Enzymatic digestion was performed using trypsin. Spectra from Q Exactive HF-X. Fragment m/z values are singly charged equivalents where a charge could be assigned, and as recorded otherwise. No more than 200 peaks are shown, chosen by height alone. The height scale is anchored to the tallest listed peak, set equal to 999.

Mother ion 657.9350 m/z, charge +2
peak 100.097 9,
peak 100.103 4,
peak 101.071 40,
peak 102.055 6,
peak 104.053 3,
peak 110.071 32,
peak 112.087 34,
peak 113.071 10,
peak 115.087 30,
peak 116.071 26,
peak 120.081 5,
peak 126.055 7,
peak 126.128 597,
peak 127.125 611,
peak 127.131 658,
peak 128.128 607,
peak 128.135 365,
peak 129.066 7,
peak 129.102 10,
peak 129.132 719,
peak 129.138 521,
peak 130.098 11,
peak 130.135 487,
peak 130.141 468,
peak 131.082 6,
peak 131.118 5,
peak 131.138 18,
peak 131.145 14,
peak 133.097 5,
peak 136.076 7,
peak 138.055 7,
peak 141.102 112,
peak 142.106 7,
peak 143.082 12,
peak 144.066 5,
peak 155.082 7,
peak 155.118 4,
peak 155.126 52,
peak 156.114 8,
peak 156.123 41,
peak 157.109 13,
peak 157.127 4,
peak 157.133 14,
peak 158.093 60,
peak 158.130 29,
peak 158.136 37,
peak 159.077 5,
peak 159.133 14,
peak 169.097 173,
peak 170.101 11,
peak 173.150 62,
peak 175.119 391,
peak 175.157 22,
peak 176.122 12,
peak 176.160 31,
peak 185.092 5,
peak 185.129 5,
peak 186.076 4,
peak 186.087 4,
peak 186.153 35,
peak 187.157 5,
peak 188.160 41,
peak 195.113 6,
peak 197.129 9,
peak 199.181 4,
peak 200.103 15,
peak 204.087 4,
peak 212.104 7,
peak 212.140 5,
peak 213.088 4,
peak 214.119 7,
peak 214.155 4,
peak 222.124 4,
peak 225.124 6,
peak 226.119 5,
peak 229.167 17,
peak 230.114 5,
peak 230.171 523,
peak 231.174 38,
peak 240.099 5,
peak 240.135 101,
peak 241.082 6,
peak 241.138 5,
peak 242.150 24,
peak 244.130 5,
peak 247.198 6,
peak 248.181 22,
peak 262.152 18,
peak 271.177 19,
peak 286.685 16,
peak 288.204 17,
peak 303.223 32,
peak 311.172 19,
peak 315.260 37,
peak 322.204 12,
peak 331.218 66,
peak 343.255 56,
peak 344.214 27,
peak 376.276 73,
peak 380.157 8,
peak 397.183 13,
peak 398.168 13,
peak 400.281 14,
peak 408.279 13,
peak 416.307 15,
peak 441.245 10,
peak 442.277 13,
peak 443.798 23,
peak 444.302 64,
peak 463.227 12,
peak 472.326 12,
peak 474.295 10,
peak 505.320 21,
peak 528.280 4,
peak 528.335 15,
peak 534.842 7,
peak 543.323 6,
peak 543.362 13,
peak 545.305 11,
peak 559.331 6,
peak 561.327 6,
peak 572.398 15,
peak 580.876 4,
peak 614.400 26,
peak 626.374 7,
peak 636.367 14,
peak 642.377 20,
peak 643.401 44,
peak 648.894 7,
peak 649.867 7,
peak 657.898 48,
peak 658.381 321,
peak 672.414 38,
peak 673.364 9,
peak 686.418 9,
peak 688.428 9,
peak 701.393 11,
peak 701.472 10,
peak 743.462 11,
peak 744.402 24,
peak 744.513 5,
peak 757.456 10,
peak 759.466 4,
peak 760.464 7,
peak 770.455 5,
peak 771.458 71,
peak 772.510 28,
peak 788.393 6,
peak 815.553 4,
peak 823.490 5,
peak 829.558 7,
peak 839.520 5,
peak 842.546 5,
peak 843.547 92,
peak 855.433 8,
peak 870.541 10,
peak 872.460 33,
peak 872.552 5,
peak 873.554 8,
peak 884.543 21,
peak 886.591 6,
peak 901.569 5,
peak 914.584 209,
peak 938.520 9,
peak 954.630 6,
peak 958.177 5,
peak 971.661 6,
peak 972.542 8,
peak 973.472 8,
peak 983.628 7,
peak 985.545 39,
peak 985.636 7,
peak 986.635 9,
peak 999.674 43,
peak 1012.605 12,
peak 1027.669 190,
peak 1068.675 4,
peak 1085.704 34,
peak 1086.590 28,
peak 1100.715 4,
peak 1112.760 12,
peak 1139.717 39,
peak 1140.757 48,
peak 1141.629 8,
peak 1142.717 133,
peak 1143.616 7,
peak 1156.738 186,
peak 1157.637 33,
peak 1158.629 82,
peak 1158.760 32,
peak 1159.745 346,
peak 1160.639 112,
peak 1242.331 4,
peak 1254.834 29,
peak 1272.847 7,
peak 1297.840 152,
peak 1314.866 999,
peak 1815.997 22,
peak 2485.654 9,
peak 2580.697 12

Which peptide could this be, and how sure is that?
[TMT6plex]-NK[TMT6plex]AAALLR
Conf.: secure, 99%

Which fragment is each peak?
112.087 R-NH3 immonium, 126.128 reporter, 127.125 reporter, 127.131 reporter, 128.128 reporter, 128.135 reporter, 129.132 reporter, 129.138 reporter, 130.135 reporter, 130.141 reporter, 131.138 reporter, 131.145 reporter, 157.109 y1-H2O, 158.093 y1-NH3, 175.119 y1, 176.122 y1 M+1, 230.171 cleaved tag, 231.174 cleaved tag M+1, 271.177 y2-NH3, 288.204 y2, 344.214 b1, 472.326 y4, 543.362 y5, 614.400 y6, 701.472 b2, 744.513 a3, 772.510 b3, 815.553 a4, 843.547 b4, 886.591 a5, 914.584 b5, 954.630 y7-NH3, 971.661 y7, 999.674 a6, 1027.669 b6, 1112.760 a7, 1140.757 b7, 1314.866 precursor

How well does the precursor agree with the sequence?
The m/z should be 657.9347 in theory, so the error is +0.4 ppm.

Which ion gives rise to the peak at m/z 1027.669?
For m/z 1027.669, the assignment is b6: the first 6 residues (NKAAAL), charge 1+.